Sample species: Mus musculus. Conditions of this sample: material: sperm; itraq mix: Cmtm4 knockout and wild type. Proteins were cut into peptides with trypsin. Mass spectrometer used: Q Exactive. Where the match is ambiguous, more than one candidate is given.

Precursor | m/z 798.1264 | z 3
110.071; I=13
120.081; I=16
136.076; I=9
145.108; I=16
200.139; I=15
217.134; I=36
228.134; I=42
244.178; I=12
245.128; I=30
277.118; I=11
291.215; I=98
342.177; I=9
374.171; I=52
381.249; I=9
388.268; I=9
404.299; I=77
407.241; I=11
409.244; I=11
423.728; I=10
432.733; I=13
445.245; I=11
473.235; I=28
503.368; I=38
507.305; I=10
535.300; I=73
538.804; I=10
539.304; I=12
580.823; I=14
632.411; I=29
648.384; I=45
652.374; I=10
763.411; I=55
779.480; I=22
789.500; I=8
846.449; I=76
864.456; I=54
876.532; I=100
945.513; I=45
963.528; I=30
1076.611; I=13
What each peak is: 291.215 [y1 +K[iTRAQ4plex]], 404.299 [y2 +I], 503.368 [y3 +V], 632.411 [y4 +E], 779.480 [y5 +F], 876.532 [y6 +P], 244.178 [b1 +[iTRAQ4plex]-V], 407.241 [b2 +Y], 535.300 [b3 +Q], 648.384 [b4 +I], 763.411 [b5 +D], 864.456 [b6 +T], 963.528 [b7 +V], 1076.611 [b8 +I], 846.449 [b6-H2O], 945.513 [b7-H2O], 507.305 [a3], 200.139 [internal-IN-CO], 217.134 [internal-PF-CO], 228.134 [internal-IN], 245.128 [internal-PF], 277.118 [internal-FE], 342.177 [internal-NLN], 374.171 [internal-PFE], 120.081 [F immonium], 136.076 [Y immonium], 145.108 [whole tag]
Candidates, best first: {"[iTRAQ4plex]-VYQIDTVINLNVPFEVIK[iTRAQ4plex]": "99%"}
Theoretical neutral mass: 2391.3657 Da; Precursor mass error: -3.5 ppm; Explained intensity: 87%; Backbone bonds with an ion: 14 of 17; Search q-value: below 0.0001; Organism: Mus musculus; Observed mass: 2391.357 Da; Order not fixed by the main ion series: N9-V12